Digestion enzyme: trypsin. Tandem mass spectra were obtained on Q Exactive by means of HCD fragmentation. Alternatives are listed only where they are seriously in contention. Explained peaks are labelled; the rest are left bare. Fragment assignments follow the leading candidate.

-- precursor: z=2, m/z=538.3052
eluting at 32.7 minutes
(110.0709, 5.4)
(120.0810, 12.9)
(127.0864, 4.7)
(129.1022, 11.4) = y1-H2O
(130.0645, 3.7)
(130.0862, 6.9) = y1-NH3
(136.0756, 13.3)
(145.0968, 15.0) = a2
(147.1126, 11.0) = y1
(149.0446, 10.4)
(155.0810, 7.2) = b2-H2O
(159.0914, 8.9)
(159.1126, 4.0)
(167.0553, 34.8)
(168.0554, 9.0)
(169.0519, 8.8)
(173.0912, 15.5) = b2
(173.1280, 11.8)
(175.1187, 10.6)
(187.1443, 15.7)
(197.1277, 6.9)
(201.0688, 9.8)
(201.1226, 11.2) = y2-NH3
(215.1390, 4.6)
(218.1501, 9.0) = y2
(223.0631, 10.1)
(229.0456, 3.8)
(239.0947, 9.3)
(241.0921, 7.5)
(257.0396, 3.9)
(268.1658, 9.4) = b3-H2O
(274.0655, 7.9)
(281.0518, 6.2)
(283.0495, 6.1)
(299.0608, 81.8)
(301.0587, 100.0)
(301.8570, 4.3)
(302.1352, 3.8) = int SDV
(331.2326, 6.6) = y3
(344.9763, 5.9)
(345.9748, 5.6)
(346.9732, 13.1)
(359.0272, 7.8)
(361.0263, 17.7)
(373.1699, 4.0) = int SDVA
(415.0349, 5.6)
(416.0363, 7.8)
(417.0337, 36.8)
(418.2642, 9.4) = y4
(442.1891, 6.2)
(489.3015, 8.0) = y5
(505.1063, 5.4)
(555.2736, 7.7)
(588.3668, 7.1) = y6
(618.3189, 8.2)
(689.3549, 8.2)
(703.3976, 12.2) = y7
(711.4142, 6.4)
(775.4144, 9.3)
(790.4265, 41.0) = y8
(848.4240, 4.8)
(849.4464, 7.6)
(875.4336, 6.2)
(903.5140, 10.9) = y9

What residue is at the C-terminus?
Lysine (K).

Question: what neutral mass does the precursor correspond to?
The calculation (m/z − 1.00728) × 2 returns 1074.596 Da.

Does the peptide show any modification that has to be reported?
No reportable modification.

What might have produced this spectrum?
ATISDVASIAK
Conf.: 99%

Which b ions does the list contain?
b2.

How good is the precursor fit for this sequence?
+3.5 ppm, based on a calculated m/z of 538.3033.

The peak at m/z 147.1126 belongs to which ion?
Identity of m/z 147.1126: y1 - the last residue (K), charge 1+.

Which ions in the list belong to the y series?
y1, y2, y3, y4, y5, y6, y7, y8 and y9.